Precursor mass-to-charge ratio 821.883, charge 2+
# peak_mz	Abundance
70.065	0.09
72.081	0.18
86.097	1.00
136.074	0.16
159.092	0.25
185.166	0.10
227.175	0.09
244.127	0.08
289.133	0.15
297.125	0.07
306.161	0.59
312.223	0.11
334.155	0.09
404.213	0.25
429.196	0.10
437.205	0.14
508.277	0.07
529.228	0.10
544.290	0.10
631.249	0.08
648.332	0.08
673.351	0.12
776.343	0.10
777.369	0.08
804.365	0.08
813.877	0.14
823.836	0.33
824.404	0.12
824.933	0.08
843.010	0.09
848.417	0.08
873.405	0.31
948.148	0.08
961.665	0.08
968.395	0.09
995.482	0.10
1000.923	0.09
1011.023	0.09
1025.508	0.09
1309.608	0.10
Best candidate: WFGEQFAEMIGAEK
Reliability: probable, 90%
Next best: none in contention
Formula: C76H107N17O22S
Calculated monoisotopic mass: 1641.7497 Da
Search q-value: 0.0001
Protein: Pyrophosphate--fructose 6-phosphate 1-phosphotransferase (pfp, G4STG9)
Position in protein: 304-317
Precursor neutral mass: 1641.751 Da
Order not fixed by the main ion series: W1-F2, G3-Q5, M9-I10, G11-K14
Marked peaks:
86.10,immonium L/I
306.16,a2
404.21,y4
159.09,immonium W
995.48,y9
1309.61,y12
334.16,b2
848.42,y8
631.25,b5-NH3
648.33,y6
777.37,y7

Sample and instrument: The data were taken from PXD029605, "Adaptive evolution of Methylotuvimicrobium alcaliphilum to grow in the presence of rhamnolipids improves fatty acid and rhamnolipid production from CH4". The sample material stems from Methylotuvimicrobium alcaliphilum 20Z. Recorded for this sample: material: cells; medium: Pi medium with methane. The enzyme used for digestion was trypsin. The instrument was 6550 iFunnel Q-TOF LC/MS.